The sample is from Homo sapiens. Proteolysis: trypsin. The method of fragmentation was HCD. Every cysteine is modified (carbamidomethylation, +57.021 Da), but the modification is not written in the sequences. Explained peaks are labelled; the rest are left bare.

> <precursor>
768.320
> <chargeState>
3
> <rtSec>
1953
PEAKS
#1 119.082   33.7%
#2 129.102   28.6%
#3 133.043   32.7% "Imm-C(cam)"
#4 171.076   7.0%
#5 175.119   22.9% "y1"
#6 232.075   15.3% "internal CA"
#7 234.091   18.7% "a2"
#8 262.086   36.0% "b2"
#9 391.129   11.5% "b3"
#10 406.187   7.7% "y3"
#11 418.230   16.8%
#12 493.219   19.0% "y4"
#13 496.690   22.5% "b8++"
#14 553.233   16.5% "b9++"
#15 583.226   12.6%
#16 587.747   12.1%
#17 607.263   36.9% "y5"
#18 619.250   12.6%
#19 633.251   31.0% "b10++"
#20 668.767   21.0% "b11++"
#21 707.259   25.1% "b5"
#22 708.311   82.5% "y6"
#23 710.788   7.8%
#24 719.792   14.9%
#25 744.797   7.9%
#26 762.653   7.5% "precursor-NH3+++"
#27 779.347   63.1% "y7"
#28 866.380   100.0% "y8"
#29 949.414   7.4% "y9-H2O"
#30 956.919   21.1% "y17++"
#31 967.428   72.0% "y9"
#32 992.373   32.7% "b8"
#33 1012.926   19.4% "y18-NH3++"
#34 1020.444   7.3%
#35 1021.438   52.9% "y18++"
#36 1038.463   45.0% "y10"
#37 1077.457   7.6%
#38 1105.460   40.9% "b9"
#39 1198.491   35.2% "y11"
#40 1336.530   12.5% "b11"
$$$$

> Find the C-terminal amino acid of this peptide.
Arginine, symbol R.

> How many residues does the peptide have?
It contains 20 residues.

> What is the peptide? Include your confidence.
* TCECRPGMICATSATNSCAR 99%

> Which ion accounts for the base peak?
The peak at m/z 866.380 is assigned to y8, which represents the last 8 residues (SATNSCAR), charge 1+.

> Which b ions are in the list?
b2, b3, b5, b8, b9, b10 and b11.

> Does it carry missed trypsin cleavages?
The peptide contains none.

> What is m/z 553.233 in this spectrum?
The ion b9++ accounts for m/z 553.233: the first 9 residues (TCECRPGMI), charge 2+.